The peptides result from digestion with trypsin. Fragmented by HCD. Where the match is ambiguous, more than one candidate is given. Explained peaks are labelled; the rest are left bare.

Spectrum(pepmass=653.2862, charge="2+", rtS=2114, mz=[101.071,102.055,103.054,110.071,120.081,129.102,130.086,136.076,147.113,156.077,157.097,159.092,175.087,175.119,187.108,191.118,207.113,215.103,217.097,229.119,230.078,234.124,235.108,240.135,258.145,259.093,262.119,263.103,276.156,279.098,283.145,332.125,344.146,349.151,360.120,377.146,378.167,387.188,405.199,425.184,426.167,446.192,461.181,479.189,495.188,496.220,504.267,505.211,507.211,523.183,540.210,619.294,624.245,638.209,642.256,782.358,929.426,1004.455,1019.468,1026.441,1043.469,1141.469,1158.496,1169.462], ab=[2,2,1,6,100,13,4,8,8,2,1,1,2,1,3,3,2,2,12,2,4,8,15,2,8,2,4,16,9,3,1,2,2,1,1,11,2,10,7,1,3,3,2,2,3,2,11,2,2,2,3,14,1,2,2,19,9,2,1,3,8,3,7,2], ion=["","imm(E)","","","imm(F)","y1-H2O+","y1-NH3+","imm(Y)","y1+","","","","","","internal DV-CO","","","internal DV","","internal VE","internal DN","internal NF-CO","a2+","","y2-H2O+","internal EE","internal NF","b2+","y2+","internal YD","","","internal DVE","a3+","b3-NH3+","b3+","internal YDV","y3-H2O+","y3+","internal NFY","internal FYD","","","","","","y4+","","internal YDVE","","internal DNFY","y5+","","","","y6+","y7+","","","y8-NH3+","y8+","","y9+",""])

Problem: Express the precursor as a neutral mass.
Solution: The calculation (m/z − 1.00728) × 2 returns 1304.558 Da.

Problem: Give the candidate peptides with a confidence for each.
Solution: FDNFYDVEEK
Assignment confidence: confident, 99%
Other contenders: none in contention

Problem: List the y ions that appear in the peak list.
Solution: y1, y2, y3, y4, y5, y6, y7, y8 and y9.

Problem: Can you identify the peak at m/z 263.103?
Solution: m/z 263.103 is labelled b2+, which refers to the first 2 residues (FD), charge 1+.

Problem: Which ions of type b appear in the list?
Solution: b2 and b3.

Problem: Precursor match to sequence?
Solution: m/z calculated: 653.2853. Resulting error: +1.3 ppm.